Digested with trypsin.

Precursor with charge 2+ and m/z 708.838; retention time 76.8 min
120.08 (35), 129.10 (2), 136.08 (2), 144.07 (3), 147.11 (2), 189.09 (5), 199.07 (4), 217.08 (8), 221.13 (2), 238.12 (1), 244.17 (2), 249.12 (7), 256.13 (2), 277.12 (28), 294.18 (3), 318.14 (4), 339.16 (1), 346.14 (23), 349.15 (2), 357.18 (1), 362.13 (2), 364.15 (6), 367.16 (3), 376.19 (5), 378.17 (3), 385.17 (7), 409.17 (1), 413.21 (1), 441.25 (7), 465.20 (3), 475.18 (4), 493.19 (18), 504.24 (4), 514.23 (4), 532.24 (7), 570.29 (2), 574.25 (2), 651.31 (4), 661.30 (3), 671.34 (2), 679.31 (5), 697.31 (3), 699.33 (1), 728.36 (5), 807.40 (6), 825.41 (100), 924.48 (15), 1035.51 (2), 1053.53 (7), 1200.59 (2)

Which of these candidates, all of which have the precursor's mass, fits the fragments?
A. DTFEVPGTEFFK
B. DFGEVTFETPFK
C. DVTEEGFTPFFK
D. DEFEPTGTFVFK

A
Matches among the b and y ions: 14 for A, 2 for B, 3 for C and 2 for D.

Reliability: high, 99%
Peak labels:
imm. F	120.08
y1-H2O+	129.10
y1+	147.11
a2+	189.09
b2-H2O+	199.07
b2+	217.08
internal TF-CO	221.13
internal PGT-H2O	238.12
internal TF	249.12
internal PGT	256.13
internal FE	277.12
y2+	294.18
b3-H2O+	346.14
b3+	364.15
internal FEV	376.19
internal TFE	378.17
internal PGTE	385.17
y7++	413.21
y3+	441.25
a4+	465.20
b4-H2O+	475.18
b4+	493.19
internal PGTEF	532.24
y4+	570.29
b5-H2O+	574.25
y5+	671.34
internal PGTEFF	679.31
y6+	728.36
y7-H2O+	807.40
y7+	825.41
y8+	924.48
y9-H2O+	1035.51
y9+	1053.53
y10+	1200.59